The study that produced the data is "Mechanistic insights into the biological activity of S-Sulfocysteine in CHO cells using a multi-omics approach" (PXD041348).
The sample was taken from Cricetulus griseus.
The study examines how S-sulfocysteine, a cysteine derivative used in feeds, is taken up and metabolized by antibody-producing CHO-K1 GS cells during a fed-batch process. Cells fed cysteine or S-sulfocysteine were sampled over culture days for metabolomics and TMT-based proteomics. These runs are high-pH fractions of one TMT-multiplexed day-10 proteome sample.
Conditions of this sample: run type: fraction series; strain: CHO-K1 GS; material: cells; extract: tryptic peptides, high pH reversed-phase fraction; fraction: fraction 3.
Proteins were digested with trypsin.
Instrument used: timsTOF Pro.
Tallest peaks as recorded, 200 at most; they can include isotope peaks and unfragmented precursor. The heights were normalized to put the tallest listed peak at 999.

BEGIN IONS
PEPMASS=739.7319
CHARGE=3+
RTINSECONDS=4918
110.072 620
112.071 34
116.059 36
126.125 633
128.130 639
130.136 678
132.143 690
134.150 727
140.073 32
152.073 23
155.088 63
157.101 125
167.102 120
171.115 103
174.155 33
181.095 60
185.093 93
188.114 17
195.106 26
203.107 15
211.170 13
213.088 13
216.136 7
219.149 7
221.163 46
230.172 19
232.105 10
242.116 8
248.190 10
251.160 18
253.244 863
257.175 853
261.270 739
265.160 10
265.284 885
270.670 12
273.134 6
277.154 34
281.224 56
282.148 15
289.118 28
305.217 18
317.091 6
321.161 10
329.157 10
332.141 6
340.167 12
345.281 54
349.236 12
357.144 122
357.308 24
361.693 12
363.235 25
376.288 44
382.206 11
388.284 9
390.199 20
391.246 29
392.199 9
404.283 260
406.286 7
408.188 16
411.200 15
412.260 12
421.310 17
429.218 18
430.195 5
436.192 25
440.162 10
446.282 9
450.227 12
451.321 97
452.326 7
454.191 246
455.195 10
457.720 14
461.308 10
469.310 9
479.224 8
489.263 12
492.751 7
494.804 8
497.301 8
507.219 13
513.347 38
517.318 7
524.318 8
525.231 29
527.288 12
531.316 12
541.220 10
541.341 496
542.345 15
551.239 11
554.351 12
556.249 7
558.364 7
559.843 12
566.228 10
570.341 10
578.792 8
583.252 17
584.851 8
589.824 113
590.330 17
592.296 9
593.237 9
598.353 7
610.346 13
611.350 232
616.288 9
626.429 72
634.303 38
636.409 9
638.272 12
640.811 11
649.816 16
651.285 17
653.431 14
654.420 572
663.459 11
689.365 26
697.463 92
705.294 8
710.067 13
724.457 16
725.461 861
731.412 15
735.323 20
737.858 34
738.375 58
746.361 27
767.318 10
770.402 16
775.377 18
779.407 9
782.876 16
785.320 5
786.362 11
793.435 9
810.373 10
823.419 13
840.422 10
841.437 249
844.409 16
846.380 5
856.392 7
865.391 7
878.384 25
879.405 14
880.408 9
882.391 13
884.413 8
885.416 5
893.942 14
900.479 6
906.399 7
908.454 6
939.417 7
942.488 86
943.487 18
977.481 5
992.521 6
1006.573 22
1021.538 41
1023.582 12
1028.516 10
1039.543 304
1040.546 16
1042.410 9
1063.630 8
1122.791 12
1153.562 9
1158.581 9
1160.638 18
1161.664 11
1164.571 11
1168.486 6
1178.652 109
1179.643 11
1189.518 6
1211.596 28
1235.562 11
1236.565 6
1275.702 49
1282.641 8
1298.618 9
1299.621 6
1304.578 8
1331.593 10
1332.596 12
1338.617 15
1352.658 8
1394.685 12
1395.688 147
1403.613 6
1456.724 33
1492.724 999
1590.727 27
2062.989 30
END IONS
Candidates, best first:
- [TMTpro]-VHLAPPSGDPTTEC[Carbamidomethyl]K[TMTpro] | near certain
Modifications: a TMTpro tag on the N-terminus, carbamidomethylation on C14 and a TMTpro tag on K15; Formula: C84[13C]14H159N21[15N]4O30S; Theoretical neutral mass: 2216.1756 Da; Explained intensity: 61%; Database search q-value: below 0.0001; Taxon: Cricetulus griseus
Annotation:
| m/z | ion |
|---|---|
| 110.072 | H immonium |
| 126.125 | reporter ion |
| 128.130 | reporter ion |
| 130.136 | reporter ion |
| 132.143 | reporter ion |
| 134.150 | reporter ion |
| 185.093 | internal-PS |
| 213.088 | internal-DP |
| 305.217 | intact tag |
| 361.693 | y3-H2O++ |
| 363.235 | b4++ |
| 376.288 | a1+ |
| 404.283 | b1+ |
| 451.321 | y1+ |
| 452.326 | y1+ isotope |
| 454.191 | internal-PPSGD |
| 455.195 | internal-PPSGD isotope |
| 494.804 | b7-H2O++ |
| 513.347 | a2+ |
| 541.341 | b2+ |
| 542.345 | b2+ isotope |
| 589.824 | b9++ |
| 590.330 | b9++ isotope |
| 611.350 | y2+ |
| 626.429 | a3+ |
| 636.409 | b3-H2O+ |
| 640.811 | y9-H2O++ |
| 649.816 | y9++ |
| 654.420 | b3+ |
| 697.463 | a4+ |
| 725.461 | b4+ |
| 737.858 | y11-H2O++ |
| 823.419 | y4-H2O+ |
| 841.437 | y4+ |
| 942.488 | y5+ |
| 943.487 | y5+ isotope |
| 1021.538 | y6-H2O+ |
| 1039.543 | y6+ |
| 1040.546 | y6+ isotope |
| 1063.630 | b8+ |
| 1160.638 | b9-H2O+ |
| 1178.652 | b9+ |
| 1211.596 | y8+ |
| 1275.702 | b10+ |
| 1298.618 | y9+ |
| 1299.621 | y9+ isotope |
| 1395.688 | y10+ |
| 1492.724 | y11+ |